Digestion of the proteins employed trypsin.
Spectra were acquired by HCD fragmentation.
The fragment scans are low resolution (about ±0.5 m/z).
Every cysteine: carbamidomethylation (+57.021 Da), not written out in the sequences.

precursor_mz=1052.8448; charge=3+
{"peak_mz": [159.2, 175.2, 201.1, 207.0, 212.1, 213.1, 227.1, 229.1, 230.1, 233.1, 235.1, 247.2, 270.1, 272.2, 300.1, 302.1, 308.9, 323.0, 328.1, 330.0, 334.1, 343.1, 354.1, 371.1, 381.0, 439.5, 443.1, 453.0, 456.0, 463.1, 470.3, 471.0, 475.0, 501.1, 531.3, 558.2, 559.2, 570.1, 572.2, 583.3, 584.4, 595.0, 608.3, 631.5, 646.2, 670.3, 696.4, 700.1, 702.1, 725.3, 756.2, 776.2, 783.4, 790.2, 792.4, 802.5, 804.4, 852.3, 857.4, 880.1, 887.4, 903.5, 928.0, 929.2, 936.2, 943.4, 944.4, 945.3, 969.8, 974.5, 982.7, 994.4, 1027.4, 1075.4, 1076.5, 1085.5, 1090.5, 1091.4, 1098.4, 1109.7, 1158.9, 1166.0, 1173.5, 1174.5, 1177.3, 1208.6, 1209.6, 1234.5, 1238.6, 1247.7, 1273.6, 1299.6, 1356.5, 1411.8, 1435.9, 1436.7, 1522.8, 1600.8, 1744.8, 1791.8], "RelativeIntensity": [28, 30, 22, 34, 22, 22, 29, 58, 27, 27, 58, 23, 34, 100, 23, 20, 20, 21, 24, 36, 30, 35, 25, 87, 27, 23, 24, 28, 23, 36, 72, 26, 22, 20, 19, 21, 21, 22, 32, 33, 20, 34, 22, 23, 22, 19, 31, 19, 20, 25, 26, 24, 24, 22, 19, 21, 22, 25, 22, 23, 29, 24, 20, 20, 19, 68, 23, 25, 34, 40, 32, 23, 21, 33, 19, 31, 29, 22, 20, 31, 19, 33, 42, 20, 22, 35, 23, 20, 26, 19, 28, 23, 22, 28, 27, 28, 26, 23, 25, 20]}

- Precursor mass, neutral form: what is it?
  The neutral mass is 3155.513 Da, from (m/z − 1.00728) × 3.

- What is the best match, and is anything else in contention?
  SFVEVTEEGTEAAAATGAVVM(+15.99)M(+15.99)CSLIVVPR
Posterior probability: 99%
Also possible: none in contention

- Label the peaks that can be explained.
  175.2 is y1 | 207.0 is a2 | 235.1 is b2 | 272.2 is y2 | 334.1 is b3 | 354.1 is y3-NH3 | 371.1 is y3 | 463.1 is b4 | 470.3 is y4 | 583.3 is y5 | 696.4 is y6 | 783.4 is y7 | 792.4 is b7 | 852.3 is b18-H2O++ | 943.4 is y8 | 944.4 is y8 iso1 | 1090.5 is y9 | 1091.4 is y9 iso1 | 1098.4 is b22-H2O++ | 1208.6 is b11 | 1209.6 is b11 iso1 | 1247.7 is y24++ | 1435.9 is y12 | 1436.7 is y12 iso1

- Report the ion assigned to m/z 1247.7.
  For m/z 1247.7, the assignment is y24++: the last 24 residues (EEGTEAAAATGAVVMMCSLIVVPR), charge 2+.

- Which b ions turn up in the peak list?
  b2, b3, b4, b7 and b11.

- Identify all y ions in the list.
  y1, y2, y3, y4, y5, y6, y7, y8, y9, y12 and y24.

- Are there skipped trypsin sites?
  No site was missed.